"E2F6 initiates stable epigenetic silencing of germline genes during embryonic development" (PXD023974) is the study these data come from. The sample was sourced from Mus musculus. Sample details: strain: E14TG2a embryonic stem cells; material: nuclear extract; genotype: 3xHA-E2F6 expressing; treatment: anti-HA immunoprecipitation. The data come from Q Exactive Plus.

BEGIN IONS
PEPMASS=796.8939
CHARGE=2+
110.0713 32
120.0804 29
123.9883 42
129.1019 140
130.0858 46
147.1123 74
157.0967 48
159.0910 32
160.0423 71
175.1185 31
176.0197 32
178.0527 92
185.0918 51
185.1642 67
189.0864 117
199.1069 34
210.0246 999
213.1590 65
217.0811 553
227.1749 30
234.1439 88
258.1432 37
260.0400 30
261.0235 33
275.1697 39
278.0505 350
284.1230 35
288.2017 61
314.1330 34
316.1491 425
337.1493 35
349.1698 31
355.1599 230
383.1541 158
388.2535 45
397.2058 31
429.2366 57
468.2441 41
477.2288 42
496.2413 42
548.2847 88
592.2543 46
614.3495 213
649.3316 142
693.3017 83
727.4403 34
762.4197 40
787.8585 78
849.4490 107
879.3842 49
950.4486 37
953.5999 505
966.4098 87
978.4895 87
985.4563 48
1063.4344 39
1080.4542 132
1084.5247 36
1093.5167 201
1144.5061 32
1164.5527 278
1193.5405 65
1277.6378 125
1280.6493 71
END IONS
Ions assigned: 147.11 y1 +K, 275.17 y2 +Q, 388.25 y3 +L, 548.28 y4 +C(+57.02), 649.33 y5 +T, 762.42 y6 +I, 849.45 y7 +S, 978.49 y8 +E, 1093.52 y9 +D, 1164.55 y10 +A, 1277.64 y11 +L, 217.08 b2 +SE, 316.15 b3 +V, 429.24 b4 +L, 129.10 y1-H2O, 130.09 y1-NH3, 258.14 y2-NH3, 189.09 a2
Likeliest peptide: SEVLADESITC(+57.02)LQK
Conf.: high
PTMs: carbamidomethylation on C11; Formula: C66H113N17O26S; Bonds covered: 12 of 13; Protein: Protein regulator of cytokinesis 1 (Prc1, Q99K43); Residues: 4-17; Order taken from the database: S1-E2